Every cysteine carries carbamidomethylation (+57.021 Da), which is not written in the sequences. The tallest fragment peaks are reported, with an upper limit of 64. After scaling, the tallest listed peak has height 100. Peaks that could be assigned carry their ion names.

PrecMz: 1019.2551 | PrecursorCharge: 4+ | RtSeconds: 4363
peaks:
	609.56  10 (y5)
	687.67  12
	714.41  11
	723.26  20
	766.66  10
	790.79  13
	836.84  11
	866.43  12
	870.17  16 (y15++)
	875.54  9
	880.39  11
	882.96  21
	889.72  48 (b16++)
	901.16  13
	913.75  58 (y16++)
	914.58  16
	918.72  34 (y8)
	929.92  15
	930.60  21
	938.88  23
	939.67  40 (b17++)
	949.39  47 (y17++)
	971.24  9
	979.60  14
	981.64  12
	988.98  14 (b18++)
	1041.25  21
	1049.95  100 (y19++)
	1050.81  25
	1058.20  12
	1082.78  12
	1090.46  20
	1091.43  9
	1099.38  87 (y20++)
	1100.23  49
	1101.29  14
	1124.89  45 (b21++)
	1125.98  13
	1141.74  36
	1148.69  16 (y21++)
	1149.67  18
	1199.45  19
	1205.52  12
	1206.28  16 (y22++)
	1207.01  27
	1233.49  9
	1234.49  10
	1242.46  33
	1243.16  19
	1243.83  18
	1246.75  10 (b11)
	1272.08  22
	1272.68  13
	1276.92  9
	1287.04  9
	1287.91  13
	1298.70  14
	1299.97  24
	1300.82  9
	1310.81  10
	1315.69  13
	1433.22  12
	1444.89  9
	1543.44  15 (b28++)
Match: TIVMGVN[Deamidated]HTEYQASMDVVSNASCTTNCLAPLVHVLLK, speculative; alternatively TIVMGVNHTEYQASMDVVSNASCTTN[Deamidated]CLAPLVHVLLK, speculative; alternatively TIVMGVNHTEYQASMDVVSN[Deamidated]ASCTTNCLAPLVHVLLK, speculative; alternatively TIVMGVNHTEYQ[Deamidated]ASMDVVSNASCTTNCLAPLVHVLLK, speculative
Protein match: Glyceraldehyde-3-phosphate dehydrogenase (gapC, Q43311)
Location: 144-180
Precursor neutral mass: 4072.991 Da

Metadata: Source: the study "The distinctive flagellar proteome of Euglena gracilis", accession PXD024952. Sample organism: Euglena gracilis. Flagella released by ethanol treatment and collected by differential centrifugation; pellicle isolated by sonication and sucrose gradient; whole cell lysate by sonication. Short in-gel SDS-PAGE with tryptic digest; nano LC-MS/MS on Orbitrap Velos Pro. Experimental condition: strain: Z1; medium: Hutner's medium; material: flagellar fraction. Proteins were proteolysed with trypsin. Fragmentation by CID; spectra measured on LTQ Orbitrap Velos. Fragment tolerance: 0.5 m/z.